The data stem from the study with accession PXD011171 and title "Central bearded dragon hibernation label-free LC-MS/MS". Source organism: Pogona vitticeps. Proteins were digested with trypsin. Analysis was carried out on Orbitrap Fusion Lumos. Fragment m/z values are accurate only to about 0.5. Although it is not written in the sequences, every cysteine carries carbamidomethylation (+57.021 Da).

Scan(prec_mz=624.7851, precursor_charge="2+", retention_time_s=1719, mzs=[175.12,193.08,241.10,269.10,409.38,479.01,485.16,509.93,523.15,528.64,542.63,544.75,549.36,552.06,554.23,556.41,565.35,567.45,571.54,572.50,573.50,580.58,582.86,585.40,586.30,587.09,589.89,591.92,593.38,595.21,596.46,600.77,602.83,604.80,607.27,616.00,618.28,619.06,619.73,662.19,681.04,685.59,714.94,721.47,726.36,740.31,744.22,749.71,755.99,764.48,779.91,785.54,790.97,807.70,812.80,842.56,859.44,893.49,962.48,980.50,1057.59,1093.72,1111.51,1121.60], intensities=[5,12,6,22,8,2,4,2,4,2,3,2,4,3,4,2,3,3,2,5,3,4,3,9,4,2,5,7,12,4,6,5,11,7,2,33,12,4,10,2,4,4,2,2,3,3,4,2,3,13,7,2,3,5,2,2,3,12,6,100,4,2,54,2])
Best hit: HMSESQSTSVR, 0.99
PTMs: none; Calculated monoisotopic mass: 1247.5564 Da; Precursor mass error: -0.6 ppm; Matched intensity: 54%; Cleavages seen: 6 of 10; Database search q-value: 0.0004; Protein: Disks large-associated protein 2 isoform X1 (DLGAP2, A0ABM5GGT7); Taxon: Pogona vitticeps; Measured neutral mass: 1247.556 Da; Order taken from the database: S5-Q6, S7-V10
Peaks accounted for: 175.12 [y1] | 241.10 [a2] | 269.10 [b2] | 485.16 [b4] | 549.36 [y5] | 554.23 [b5-H2O] | 616.00 [precursor-H2O++] | 764.48 [y7] | 893.49 [y8] | 962.48 [y9-H2O] | 980.50 [y9] | 1111.51 [y10]